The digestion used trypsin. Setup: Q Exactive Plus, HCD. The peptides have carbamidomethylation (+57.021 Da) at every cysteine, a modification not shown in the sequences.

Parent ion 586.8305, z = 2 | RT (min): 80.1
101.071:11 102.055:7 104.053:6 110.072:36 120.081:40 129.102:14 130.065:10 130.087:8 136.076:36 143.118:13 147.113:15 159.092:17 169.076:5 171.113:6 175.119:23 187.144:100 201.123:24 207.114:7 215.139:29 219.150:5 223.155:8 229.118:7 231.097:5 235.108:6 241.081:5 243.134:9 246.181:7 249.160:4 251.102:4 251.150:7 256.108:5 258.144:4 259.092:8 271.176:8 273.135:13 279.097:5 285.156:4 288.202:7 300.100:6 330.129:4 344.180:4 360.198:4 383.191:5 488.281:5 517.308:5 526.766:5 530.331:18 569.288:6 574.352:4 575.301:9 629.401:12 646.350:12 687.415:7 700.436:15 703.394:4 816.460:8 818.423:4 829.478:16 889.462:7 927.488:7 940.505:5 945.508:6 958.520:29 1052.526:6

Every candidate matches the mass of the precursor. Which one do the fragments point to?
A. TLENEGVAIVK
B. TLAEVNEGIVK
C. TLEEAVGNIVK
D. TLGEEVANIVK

C, TLEEAVGNIVK.

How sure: confident, 99%
Assigned peaks: y1 147.113, y2 246.181, y5 530.331, y6 629.401, y7 700.436, y8 829.478, y9 958.520, b2 215.139, b3 344.180, y1-H2O 129.102, y1-NH3 130.087, y9-H2O 940.505, a2 187.144, internal GNI 285.156, internal EEA 330.129, immonium E 102.055